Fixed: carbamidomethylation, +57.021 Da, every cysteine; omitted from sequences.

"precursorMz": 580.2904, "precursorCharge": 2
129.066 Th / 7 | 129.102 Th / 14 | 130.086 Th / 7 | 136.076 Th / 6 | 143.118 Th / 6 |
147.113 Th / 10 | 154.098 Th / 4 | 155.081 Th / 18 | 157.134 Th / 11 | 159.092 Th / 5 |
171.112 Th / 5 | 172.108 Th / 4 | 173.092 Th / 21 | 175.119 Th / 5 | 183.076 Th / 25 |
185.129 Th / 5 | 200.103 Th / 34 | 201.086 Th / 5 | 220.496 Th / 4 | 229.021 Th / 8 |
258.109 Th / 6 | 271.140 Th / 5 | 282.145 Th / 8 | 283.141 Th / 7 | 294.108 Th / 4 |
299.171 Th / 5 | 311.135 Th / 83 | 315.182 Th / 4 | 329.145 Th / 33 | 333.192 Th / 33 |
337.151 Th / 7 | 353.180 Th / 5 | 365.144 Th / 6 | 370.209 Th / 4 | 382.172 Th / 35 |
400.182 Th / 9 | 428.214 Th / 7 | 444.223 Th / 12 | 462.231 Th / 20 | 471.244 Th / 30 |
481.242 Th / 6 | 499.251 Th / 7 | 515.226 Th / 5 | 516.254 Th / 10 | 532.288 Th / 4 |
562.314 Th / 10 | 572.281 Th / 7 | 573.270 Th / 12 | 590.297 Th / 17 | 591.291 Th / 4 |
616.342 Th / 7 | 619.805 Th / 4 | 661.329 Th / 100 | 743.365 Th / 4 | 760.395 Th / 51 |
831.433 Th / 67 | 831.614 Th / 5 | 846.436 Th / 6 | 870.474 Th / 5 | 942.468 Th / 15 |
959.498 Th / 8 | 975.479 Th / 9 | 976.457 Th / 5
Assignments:
| m/z | ion |
|---|---|
| 129.10 | y1-18 |
| 130.09 | y1-17 |
| 143.12 | internal AV-28 |
| 147.11 | y1 |
| 159.09 | imm. W |
| 171.11 | internal AV |
| 172.11 | internal AQ-28 |
| 173.09 | a2 |
| 183.08 | b2-18 |
| 200.10 | internal AQ |
| 201.09 | b2 |
| 258.11 | internal QE |
| 271.14 | internal AQA |
| 299.17 | internal QAV |
| 311.14 | b3-18 |
| 315.18 | y2-18 |
| 329.15 | b3 |
| 333.19 | y2 |
| 370.21 | internal AQAV |
| 382.17 | b4-18 |
| 400.18 | b4 |
| 428.21 | internal VAQE |
| 444.22 | y3-18 |
| 462.23 | y3 |
| 471.24 | y8-18^2+ |
| 481.24 | b5-18 |
| 499.25 | b5 |
| 515.23 | internal AQEW |
| 572.28 | y4-18 |
| 573.27 | y4-17 |
| 590.30 | y4 |
| 661.33 | y5 |
| 743.37 | y6-17 |
| 760.40 | y6 |
| 831.43 | y7 |
| 942.47 | y8-17 |
| 959.50 | y8 |
Putative IDs:
1. EAQAVAQEWK (99%)
Monoisotopic mass: 1158.5669 Da | Mass error: -0.6 ppm | Cleavages seen: 8 of 9 | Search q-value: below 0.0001 | Protein match: GTP-binding protein Di-Ras1 (DIRAS1, O95057) | Location: 134-143 | Measured neutral mass: 1158.566 Da

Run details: organism=Homo sapiens. Experimental condition: material: frontal cortex; clinical group: Alzheimer's disease. Enzyme used for proteolysis: trypsin. Instrument: Orbitrap Eclipse; fragmentation: HCD.